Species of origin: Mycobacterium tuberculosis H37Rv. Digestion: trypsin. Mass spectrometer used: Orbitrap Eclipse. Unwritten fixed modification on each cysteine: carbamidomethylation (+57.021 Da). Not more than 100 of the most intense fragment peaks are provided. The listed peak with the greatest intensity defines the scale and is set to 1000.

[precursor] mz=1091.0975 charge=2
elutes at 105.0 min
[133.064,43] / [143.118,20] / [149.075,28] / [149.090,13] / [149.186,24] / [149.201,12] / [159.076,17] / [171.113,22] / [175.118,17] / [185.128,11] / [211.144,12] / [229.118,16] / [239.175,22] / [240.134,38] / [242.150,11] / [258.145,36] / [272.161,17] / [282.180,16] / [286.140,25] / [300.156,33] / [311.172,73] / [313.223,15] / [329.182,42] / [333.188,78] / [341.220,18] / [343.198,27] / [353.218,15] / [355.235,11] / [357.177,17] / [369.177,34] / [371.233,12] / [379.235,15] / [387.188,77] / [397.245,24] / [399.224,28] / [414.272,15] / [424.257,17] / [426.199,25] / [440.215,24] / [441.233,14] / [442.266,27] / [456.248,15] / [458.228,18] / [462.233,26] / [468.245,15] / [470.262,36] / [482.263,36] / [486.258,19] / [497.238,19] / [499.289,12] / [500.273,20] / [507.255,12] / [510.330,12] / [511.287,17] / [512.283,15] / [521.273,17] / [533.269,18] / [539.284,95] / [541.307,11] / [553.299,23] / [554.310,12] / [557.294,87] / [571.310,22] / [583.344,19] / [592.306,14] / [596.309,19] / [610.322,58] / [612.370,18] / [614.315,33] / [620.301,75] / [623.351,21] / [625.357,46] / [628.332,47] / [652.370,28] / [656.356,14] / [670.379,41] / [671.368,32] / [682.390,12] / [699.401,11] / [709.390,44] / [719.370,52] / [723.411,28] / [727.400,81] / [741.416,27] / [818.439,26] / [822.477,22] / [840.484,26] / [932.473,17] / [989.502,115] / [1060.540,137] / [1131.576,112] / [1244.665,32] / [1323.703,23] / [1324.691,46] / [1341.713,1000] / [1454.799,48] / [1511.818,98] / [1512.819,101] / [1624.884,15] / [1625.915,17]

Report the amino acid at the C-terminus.
Arginine [R].

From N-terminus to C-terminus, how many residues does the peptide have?
Residue count: 23.

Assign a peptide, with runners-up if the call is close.
AVSALDLGLPLAAGNVVSAEGTR
Reliability: very high, 99%
Runners-up: none

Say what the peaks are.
[(175.12, "y1"), (333.19, "y3"), (462.23, "y4"), (533.27, "y5"), (620.30, "y6"), (719.37, "y7"), (818.44, "y8"), (932.47, "y9"), (989.50, "y10"), (1060.54, "y11"), (1131.58, "y12"), (1244.67, "y13"), (1341.71, "y14"), (1454.80, "y15"), (1511.82, "y16"), (171.11, "b2"), (258.15, "b3"), (329.18, "b4"), (442.27, "b5"), (557.29, "b6"), (670.38, "b7"), (727.40, "b8"), (840.48, "b9"), (614.32, "y13-NH3²⁺"), (1323.70, "y14-H2O"), (1324.69, "y14-NH3"), (240.13, "b3-H2O"), (311.17, "b4-H2O"), (424.26, "b5-H2O"), (539.28, "b6-H2O"), (652.37, "b7-H2O"), (709.39, "b8-H2O"), (822.48, "b9-H2O"), (143.12, "a2"), (414.27, "a5"), (699.40, "a8"), (159.08, "int SA"), (185.13, "int AL"), (211.14, "int LP"), (229.12, "int LD"), (272.16, "int SAL"), (282.18, "int PLA"), (286.14, "int DLG"), (300.16, "int ALD"), (353.22, "int PLAA"), (387.19, "int SALD"), (399.22, "int LDLG"), (1512.82, "y16+i")]

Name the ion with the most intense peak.
The peak at m/z 1341.713 is the ion y14, which here means the last 14 residues (PLAAGNVVSAEGTR), charge 1+.

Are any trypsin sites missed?
Zero.

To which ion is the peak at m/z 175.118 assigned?
m/z: 175.118 | Ion: y1 | Description: the last residue (R), charge 1+